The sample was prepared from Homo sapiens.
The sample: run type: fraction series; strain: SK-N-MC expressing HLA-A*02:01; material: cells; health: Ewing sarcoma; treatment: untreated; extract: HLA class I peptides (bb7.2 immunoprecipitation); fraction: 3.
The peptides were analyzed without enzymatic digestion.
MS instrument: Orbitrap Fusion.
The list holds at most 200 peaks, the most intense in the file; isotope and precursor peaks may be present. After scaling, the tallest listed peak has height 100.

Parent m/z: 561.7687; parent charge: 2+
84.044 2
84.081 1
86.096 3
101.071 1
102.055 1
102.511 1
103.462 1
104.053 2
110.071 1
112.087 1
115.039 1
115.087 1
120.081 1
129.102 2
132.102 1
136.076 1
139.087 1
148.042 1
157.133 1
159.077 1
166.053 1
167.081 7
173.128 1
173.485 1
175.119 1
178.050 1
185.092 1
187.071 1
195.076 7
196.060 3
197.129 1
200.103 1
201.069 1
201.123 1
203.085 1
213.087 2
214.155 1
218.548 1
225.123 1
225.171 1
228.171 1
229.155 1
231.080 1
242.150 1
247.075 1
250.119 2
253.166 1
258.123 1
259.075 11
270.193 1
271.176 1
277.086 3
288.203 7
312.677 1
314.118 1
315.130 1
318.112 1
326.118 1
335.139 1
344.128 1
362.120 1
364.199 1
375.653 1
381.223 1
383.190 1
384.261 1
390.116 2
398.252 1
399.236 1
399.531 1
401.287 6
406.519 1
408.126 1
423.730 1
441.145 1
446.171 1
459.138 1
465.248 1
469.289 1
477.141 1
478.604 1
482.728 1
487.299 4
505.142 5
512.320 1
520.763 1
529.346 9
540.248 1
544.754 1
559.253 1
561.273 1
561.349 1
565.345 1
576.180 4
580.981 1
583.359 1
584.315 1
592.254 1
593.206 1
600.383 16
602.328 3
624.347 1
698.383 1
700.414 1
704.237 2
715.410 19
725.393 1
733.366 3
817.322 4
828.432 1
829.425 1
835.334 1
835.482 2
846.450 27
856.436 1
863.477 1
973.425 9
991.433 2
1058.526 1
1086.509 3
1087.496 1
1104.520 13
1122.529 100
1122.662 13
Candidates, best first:
#1 EM[Oxidation]MDAQLRL 0.99
Elemental formula: C45H79N13O16S2
Precursor error: +1.7 ppm
Intensity explained: 72%
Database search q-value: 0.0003
Protein match: NADH dehydrogenase [ubiquinone] 1 beta subcomplex subunit 7 (NDUFB7, P17568)
Location: 45-53
Taxon: Homo sapiens
Stretches of unproven order: E1-M2
Ions assigned:
1122.529: precursor
846.450: y(7)
715.410: y(6)
600.383: y(5)
259.075: b(2)-H2O
973.425: b(8)-H2O
529.346: y(4)
288.203: y(2)
401.287: y(3)
505.142: b(4)-H2O
576.180: b(5)-H2O
817.322: b(7)-H2O
86.096: imm(L/I)
277.086: b(2)
104.053: imm(M)
991.433: b(8)
213.087: b(2)-CH4SO
704.237: b(6)-H2O
390.116: b(3)-H2O
84.044: imm(E-H2O)
271.176: y(2)-NH3
132.102: y(1)
247.075: internal MD
101.071: imm(Q)
698.383: y(6)-NH3
102.055: a(1)
512.320: y(4)-NH3
200.103: internal AQ
423.730: y(7)^2
315.130: internal DAQ
270.193: y(2)-H2O
318.112: internal MDA
829.425: y(7)-NH3
112.087: imm(R-NH3)
469.289: internal AQLR
828.432: y(7)-H2O
446.171: internal MDAQ
583.359: y(5)-NH3
384.261: y(3)-NH3
398.252: internal QLR
187.071: internal DA
159.077: internal DA-CO
835.334: b(7)
408.126: b(3)
214.155: internal QL-CO
344.128: b(3)-CH4SO
242.150: internal QL